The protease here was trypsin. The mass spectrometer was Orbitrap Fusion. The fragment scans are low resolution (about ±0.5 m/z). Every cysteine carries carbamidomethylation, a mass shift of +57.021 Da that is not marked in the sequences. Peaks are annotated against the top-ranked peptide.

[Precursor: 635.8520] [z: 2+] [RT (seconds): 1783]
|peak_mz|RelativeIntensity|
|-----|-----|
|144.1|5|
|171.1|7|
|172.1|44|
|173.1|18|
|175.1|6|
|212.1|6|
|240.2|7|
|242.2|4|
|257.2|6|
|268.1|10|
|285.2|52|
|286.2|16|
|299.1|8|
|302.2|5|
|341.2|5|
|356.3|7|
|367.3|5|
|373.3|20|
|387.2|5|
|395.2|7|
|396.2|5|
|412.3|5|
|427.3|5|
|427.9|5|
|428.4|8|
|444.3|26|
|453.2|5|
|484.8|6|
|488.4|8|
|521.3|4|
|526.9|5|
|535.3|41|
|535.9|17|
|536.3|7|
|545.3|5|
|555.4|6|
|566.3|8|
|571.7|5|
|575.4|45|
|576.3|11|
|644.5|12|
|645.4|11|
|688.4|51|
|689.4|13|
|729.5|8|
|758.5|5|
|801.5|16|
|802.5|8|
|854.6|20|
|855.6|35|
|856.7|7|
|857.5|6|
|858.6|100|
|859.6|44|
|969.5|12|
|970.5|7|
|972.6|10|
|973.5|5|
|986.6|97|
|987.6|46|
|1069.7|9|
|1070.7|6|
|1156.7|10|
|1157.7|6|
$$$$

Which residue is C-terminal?
Arginine, i.e. R.

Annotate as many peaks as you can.
ion	m/z
a2	144.1
b2	172.1
y1	175.1
a3	257.2
b3-NH3	268.1
b3	285.2
y3-NH3	356.3
y3	373.3
b4-H2O	395.2
y4-NH3	427.3
y4	444.3
b5-NH3	453.2
a6	555.4
b6-NH3	566.3
y5	575.4
y5 iso1	576.3
y6	688.4
y6 iso1	689.4
y7	801.5
y7 iso1	802.5
y8	858.6
y8 iso1	859.6
y9-NH3	969.5
y9-NH3 iso1	970.5
y9	986.6
y9 iso1	987.6
y11	1156.7
y11 iso1	1157.7

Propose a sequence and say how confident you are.
NGIQGLIMAPTR - very high

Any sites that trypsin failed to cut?
Missed cleavages: none.

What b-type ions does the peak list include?
b2 and b3.

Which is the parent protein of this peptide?
DEAD/DEAH box helicase domain protein (Nmar_1182, A9A5S3), residues 68 to 79.

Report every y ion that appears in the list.
y1, y3, y4, y5, y6, y7, y8, y9 and y11.